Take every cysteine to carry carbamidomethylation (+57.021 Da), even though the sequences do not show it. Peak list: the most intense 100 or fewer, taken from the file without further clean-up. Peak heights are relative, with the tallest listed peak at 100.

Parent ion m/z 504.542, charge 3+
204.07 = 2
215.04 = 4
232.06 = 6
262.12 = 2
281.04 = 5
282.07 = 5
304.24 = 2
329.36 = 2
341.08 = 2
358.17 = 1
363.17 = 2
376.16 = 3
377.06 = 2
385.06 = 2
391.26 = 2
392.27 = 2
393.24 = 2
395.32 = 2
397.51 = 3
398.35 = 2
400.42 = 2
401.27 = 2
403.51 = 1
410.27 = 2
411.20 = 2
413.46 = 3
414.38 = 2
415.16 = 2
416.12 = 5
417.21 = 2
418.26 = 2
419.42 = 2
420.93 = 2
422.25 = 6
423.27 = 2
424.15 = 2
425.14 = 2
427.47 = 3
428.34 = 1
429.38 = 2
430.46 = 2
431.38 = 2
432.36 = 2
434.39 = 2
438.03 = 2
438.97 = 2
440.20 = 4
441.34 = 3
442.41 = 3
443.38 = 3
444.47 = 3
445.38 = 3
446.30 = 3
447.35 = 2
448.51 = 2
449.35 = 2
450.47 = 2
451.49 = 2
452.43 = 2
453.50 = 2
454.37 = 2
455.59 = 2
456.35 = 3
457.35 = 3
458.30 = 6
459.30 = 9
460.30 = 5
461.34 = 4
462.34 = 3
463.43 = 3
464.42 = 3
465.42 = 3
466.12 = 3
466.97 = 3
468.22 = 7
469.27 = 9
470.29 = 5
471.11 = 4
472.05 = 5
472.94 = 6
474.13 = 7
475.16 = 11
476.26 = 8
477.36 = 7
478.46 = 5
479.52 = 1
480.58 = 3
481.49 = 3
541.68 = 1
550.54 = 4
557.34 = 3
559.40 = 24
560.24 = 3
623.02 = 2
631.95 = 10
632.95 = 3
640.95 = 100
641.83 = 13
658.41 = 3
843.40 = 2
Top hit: ACYNCGQTGHTSR
Confidence: near certain, 99%
Modifications: only the fixed ones
Formula: C58H90N22O22S2
Calculated mass: 1510.6041 Da
Protein: Universal minicircle sequence binding protein (UMSBP),zinc finger protein PDZ5 (TCDM_14391, V5BU71)
Residues: 117-129
Protein's organism: Trypanosoma cruzi
Measured neutral mass: 1510.604 Da
Peak annotations: 363.17 y3, 557.34 y5, 658.41 y6, 843.40 y8, 559.40 y10++, 640.95 y11++, 232.06 b2, 631.95 y11-H2O++, 469.27 b8-H2O++

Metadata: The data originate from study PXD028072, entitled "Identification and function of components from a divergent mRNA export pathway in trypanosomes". Sample species: Trypanosoma cruzi Dm28c. Recorded for this sample: strain: Dm28c; treatment: pull-down bait TcSub2. Enzyme used for proteolysis: trypsin. Spectra from LTQ Orbitrap XL ETD. MS2 resolution: low (0.5 m/z tolerance).